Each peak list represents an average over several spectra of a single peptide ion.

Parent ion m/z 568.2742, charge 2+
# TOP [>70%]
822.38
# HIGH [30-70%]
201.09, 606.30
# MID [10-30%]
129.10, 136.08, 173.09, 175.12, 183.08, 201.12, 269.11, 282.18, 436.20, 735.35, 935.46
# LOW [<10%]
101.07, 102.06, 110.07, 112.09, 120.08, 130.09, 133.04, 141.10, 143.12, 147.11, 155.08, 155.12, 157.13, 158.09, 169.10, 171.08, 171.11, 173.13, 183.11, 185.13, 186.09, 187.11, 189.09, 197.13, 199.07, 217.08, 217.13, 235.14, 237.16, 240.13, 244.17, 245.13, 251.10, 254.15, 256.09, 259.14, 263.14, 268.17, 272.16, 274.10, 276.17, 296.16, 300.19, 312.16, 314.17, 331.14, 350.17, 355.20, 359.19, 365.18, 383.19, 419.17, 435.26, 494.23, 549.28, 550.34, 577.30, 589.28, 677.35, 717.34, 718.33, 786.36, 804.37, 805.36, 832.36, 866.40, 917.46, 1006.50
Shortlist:
1. EAISEGLC(+57.02)TR, 99%
Theoretical neutral mass: 1134.5339 Da; Share of listed intensity explained: 72%
What each peak is: 822.38 y7, 606.30 y5, 201.09 b2, 735.35 y6, 173.09 a2, 935.46 y8, 175.12 y1, 436.20 y3, 183.08 b2-18, 201.12 internal-IS, 173.13 internal-IS-28, 183.11 internal-IS-18, 217.08 internal-SE, 549.28 y4, 199.07 internal-SE-18, 804.37 y7-18, 296.16 b3-18, 383.19 b4-18, 276.17 y2, 189.09 internal-SE-28, 274.10 internal-SEG, 157.13 internal-AI-28, 419.17 y3-17, 133.04 C(cam) immonium, 102.06 a1, 717.34 y6-18, 314.17 b3, 805.36 y7-17, 158.09 y1-17, 171.11 internal-GL, 185.13 internal-AI, 143.12 internal-GL-28, 1006.50 y9, 589.28 y5-17, 259.14 y2-17, 112.09 R-17 immonium, 917.46 y8-18, 718.33 y6-18 isotope, 331.14 internal-GLC(+57.02), 256.09 internal-SEG-18, 254.15 internal-AIS-18, 272.16 internal-AIS

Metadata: The sample was prepared from Escherichia coli. MS/MS fragmentation: HCD.